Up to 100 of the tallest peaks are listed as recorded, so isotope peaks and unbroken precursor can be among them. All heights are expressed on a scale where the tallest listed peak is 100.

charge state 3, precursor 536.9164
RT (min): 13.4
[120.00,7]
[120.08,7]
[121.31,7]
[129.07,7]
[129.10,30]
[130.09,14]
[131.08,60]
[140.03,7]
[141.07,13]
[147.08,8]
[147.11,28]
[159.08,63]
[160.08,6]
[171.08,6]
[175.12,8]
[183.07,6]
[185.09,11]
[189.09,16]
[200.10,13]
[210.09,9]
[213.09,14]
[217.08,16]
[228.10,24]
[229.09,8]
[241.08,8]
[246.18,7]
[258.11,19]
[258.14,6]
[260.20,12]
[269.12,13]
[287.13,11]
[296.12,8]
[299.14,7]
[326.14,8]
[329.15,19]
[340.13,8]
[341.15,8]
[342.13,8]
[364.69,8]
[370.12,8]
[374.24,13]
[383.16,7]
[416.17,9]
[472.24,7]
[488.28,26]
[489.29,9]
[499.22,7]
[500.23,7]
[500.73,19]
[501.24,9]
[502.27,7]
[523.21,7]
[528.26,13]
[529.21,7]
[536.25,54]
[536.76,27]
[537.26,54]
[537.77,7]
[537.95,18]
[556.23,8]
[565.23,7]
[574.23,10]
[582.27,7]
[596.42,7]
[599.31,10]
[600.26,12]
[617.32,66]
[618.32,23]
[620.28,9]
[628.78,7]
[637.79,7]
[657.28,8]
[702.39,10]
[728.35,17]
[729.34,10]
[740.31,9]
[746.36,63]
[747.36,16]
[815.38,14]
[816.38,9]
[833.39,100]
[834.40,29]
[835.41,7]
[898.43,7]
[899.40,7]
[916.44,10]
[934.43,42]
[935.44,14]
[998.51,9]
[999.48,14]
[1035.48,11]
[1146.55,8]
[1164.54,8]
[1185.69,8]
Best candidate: ASSAQETTSEENNLK
Chance of being right: 0.99
Alternatives: none in contention
Monoisotopic mass: 1607.7275 Da | Error: -0.1 ppm | Share of listed intensity explained: 60% | Bond coverage: 10 of 14
Assigned peaks: 147.11: y_1 +K; 260.20: y_2 +L; 374.24: y_3 +N; 488.28: y_4 +N; 617.32: y_5 +E; 746.36: y_6 +E; 833.39: y_7 +S; 934.43: y_8 +T; 1164.54: y_10 +ET; 159.08: b_2 +AS; 129.10: y_1-H2O; 130.09: y_1-NH3; 599.31: y_5-H2O; 728.35: y_6-H2O; 729.34: y_6-NH3; 815.38: y_7-H2O; 916.44: y_8-H2O; 637.79: y_11-H2O++; 141.07: b_2-H2O; 228.10: b_3-H2O; 299.14: b_4-H2O; 556.23: b_6-H2O; 657.28: b_7-H2O; 131.08: a_2; 171.08: internal TS-H2O; 189.09: internal TS; 200.10: internal AQ; 217.08: internal SE; 258.11: internal QE; 269.12: internal SAQ-H2O; 287.13: internal SAQ; 329.15: internal AQE; 416.17: internal SAQE; 160.08: b_2 M+1; 618.32: y_5 M+1; 747.36: y_6 M+1; 816.38: y_7-H2O M+1; 834.40: y_7 M+1; 935.44: y_8 M+1

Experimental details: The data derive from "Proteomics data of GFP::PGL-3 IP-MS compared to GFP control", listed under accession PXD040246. Sample source (organism): Caenorhabditis elegans. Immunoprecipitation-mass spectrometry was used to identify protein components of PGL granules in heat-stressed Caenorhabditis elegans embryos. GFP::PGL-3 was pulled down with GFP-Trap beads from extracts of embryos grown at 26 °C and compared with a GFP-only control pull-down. Experimental condition: material: embryos; treatment: heat stress (26 °C); extract: GFP-Trap immunoprecipitation. Digested with trypsin. Acquired on Orbitrap Exploris 480 with HCD.